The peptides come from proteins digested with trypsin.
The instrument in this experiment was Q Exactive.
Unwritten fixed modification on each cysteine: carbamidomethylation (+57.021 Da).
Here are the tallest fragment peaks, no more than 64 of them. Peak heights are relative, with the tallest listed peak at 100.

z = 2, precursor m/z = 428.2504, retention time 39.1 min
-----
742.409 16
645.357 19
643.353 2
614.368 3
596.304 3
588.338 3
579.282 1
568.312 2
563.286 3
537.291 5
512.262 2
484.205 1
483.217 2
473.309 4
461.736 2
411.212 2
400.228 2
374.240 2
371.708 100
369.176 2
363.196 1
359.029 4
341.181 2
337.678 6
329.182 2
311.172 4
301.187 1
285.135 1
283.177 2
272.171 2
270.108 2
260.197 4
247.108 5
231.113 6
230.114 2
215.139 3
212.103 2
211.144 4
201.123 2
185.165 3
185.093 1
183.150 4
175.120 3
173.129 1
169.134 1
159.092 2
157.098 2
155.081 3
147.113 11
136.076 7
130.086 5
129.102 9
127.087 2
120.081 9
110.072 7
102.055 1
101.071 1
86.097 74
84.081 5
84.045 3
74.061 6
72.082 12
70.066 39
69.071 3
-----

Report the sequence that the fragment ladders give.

The precursor ion (m/z 428.2504, charge 2+) has a neutral mass of 854.486 Da.

Take water plus a proton (19.018) as the start and read the y series from the C-terminus:
y1 147.113: +128.095 = K
y2 260.197: +113.084 = L/I
y3 374.240: +114.043 = N
y4 473.309: +99.069 = V
y5 588.338: +115.029 = D
y6 645.357: +57.019 = G
y7 742.409: +97.052 = P
Last y ion to whole peptide (MH+): 113.08 = L/I

b series, reading in from the N-terminus, initial value a proton (1.007):
b2 211.144: +210.137 = a gap, perhaps L/I + P
b ion 596.304: +385.160 = residues not identified by this step
The whole peptide (MH+ - H2O) lies 241.18 above the last b ion, matching a gap, perhaps K + L/I

The matched peptide reads IPGDVNLK and has a calculated mass of 854.486 Da. Caveat: nothing in these steps tells L from I.

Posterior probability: 0.99
Fragment annotation: 70.066 = imm(P), 72.082 = imm(V), 84.081 = imm(K-NH3), 86.097 = imm(L/I), 127.087 = int. PG-CO, 129.102 = y1-H2O, 130.086 = y1-NH3, 147.113 = y1, 155.081 = int. PG, 183.150 = a2, 211.144 = b2, 260.197 = y2, 270.108 = int. PGD, 363.196 = y7-NH3++, 369.176 = int. PGDV, 371.708 = y7++, 374.240 = y3, 473.309 = y4, 483.217 = int. PGDVN, 568.312 = a6, 579.282 = b6-NH3, 588.338 = y5, 596.304 = b6, 645.357 = y6, 742.409 = y7